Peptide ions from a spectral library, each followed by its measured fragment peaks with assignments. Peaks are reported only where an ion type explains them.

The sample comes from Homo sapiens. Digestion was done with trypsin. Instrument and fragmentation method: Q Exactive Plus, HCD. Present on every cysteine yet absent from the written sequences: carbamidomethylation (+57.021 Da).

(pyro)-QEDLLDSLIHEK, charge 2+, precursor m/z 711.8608
[
* 954.514[53] [y8]
* 841.438[100] [y7]
* 726.407[49] [y6]
* 469.192[45] [b4]
* 441.197[49] [a4]
* 413.212[65] [y3]
* 356.107[39] [b3]
* 267.109[21] [HE internal]
* 258.143[20] [y2-H2O]
* 241.082[18] [b2]
]
Probability: 99%